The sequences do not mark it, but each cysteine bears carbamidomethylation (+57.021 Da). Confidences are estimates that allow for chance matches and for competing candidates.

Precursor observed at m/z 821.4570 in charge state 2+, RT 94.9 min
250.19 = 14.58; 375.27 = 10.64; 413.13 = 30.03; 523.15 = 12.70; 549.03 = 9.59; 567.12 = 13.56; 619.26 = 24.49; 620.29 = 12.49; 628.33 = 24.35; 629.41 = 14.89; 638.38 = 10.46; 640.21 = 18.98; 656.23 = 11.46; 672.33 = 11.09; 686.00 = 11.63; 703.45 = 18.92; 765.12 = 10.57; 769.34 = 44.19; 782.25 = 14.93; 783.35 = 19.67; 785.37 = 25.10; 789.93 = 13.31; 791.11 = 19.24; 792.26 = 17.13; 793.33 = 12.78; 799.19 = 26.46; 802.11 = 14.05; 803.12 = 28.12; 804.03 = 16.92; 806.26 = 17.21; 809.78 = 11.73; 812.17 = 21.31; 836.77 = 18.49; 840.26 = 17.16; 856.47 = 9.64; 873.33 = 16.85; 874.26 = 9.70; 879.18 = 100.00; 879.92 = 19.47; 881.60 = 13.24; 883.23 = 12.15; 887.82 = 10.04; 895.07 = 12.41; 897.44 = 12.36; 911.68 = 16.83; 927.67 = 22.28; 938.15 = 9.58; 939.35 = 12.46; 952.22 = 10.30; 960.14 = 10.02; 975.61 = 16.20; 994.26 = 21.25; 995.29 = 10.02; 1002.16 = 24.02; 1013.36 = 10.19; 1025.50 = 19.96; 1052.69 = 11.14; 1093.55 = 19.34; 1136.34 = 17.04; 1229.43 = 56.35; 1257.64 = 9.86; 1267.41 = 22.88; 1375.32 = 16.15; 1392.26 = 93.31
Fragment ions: 250.19 y2 +PK[Label:13C(6)], 413.13 y3 +Y, 640.21 y5 +NL, 769.34 y6 +E, 840.26 y7 +A, 939.35 y8 +V, 1267.41 y11 +SQI, 802.11 b7, 873.33 b8 +A, 1002.16 b9 +E, 1229.43 b11 +NL, 1392.26 b12 +Y, 812.17 prec-H2O^2, 874.26 b8 M+1
Peptide call: NFISQIVAENLYPK[Label:13C(6)]
Confidence: secure
Mods: a heavy SILAC label on K14
Precursor error: +7.6 ppm
Explained intensity: 32%
Backbone bonds with an ion: 7 of 13
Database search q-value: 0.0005
Protein match: Torsin-1B (Tor1b, Q9ER41)
Order not shown by the fragments: N1-I3, S4-I6, N10-L11, P13-K14

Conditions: The sample comes from Mus musculus. Sample details: strain: TtT/GF; material: cultured cells; silac mix: vehicle (light) and SB431542 TGFβ receptor I inhibitor (heavy); fraction: fraction 8. Protein cleavage by trypsin. The mass spectrometer used for acquisition was LTQ Orbitrap. Fragment m/z values are accurate only to about 0.5.